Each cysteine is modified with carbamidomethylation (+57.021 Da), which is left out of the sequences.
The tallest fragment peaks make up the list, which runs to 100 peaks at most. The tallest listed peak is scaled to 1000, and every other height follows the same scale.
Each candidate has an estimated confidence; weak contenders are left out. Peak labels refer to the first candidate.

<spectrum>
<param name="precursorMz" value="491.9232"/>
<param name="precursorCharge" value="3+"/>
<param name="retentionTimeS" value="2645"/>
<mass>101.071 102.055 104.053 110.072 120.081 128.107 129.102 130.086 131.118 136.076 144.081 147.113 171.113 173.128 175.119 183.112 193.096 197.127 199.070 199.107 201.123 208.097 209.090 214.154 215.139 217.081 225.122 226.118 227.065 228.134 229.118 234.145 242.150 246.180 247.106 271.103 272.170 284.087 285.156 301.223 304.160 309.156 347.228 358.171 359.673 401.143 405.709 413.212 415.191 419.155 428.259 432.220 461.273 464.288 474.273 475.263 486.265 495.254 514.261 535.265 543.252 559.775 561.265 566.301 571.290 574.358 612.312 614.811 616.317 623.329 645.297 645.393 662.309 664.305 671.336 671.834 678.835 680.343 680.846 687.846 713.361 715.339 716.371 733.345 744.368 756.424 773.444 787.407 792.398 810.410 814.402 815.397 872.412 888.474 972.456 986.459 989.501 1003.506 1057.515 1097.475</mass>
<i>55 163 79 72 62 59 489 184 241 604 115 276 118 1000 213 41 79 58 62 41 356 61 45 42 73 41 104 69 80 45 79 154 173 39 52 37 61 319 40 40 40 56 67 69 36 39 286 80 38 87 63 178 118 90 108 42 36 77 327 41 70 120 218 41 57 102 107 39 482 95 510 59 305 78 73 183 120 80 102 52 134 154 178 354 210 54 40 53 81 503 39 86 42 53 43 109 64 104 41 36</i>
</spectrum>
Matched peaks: 147.113 -> y1; 234.145 -> y2; 347.228 -> y3; 461.273 -> y4; 574.358 -> y5; 645.393 -> y6; 773.444 -> y7; 888.474 -> y8; 1003.506 -> y9; 566.301 -> y10^2+; 623.329 -> y11^2+; 687.846 -> y12^2+; 229.118 -> b2; 415.191 -> b7^2+; 129.102 -> y1-H2O; 130.086 -> y1-NH3; 756.424 -> y7-NH3; 614.811 -> y11-NH3^2+; 678.835 -> y12-H2O^2+; 201.123 -> a2; 101.071 -> Imm-Q; 102.055 -> Imm-E
Possible sequences:
1) VENKDDQALNLSK [confident, 99%]
Modified residues: none | Molecular formula: C61H104N18O24 | Calculated mass: 1472.7471 Da | Precursor mass error: +0.5 ppm | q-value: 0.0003 | Neutral mass: 1472.748 Da | Residues whose order the peaks leave open: none

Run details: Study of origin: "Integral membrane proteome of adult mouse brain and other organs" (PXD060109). Taxonomy: Mus musculus. Recorded for this sample: genotype: wild type; material: heart; extract: integral membrane fraction (carbonate-extracted); time: adult. The proteins underwent trypsin digestion.